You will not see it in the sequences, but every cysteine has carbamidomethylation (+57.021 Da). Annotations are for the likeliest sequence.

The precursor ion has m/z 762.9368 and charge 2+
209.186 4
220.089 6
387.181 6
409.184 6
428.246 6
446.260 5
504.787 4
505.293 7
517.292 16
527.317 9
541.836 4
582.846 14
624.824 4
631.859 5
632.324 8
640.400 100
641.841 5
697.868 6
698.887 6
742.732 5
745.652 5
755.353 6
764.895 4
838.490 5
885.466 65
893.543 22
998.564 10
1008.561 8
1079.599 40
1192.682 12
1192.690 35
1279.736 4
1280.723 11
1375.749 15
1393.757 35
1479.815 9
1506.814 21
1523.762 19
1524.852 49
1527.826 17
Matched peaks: 446.260 (y4+), 517.292 (y5+), 632.324 (y6+), 885.466 (y9+), 998.564 (y10+), 428.246 (b4+), 527.317 (b5+), 640.400 (b6+), 893.543 (b9+), 1008.561 (b10+), 504.787 (b10++), 1079.599 (b11+), 1192.690 (b12+), 1279.736 (b13+), 1393.757 (b14+), 697.868 (y14-NH3++), 631.859 (b13-NH3++), 1375.749 (b14-H2O+), 1524.852 (prec+)
Candidates: {"LEGKVLPGVDALSNI": "99%"}
Modified residues: none | Chemical formula: C68H117N17O22 | Calculated mass: 1523.8559 Da | Intensity explained: 71% | Cleavages seen: 9 of 14 | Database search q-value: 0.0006 | Organism: Homo sapiens | Measured neutral mass: 1523.859 Da | Residues the ladder does not order: L1-K4, P7-V9

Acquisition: The sample material stems from Homo sapiens. Proteolysis was carried out with trypsin. Tandem mass spectra were obtained on timsTOF Pro by means of CID fragmentation.